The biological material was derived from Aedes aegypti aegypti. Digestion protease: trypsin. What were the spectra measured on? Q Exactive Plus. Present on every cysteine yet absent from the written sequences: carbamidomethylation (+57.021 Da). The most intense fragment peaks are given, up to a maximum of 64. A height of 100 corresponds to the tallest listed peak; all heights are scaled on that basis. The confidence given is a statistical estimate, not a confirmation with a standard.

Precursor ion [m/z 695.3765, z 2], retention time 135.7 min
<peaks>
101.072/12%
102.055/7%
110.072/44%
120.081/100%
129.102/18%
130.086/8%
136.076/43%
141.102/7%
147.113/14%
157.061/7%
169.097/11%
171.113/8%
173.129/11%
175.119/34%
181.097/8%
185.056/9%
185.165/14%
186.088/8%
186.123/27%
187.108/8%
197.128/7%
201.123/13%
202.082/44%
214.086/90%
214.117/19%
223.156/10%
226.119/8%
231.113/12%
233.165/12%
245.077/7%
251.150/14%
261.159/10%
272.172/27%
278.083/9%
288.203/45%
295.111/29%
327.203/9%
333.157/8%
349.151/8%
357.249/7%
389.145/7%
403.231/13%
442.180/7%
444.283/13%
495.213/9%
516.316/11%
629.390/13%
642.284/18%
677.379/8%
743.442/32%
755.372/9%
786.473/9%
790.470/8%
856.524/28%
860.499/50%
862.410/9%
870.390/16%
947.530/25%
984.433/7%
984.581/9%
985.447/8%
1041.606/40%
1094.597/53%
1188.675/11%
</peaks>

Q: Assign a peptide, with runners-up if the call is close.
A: SNFGQLNLIDLR
Probability: 99%
Also possible: nothing close

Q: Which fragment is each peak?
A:
Q immonium: 101.072
F immonium: 120.081
y1: 175.119
b2-NH3: 185.056
b2: 202.082
y2: 288.203
int. FGQ: 333.157
b3: 349.151
b4-NH3: 389.145
y3: 403.231
y4: 516.316
y6: 743.442
y7: 856.524
y8: 984.581
y9: 1041.606
y10: 1188.675

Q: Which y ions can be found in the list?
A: y1, y2, y3, y4, y6, y7, y8, y9 and y10.

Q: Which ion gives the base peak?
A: The peak at m/z 120.081 is the ion F immonium, which here means the immonium ion of phenylalanine.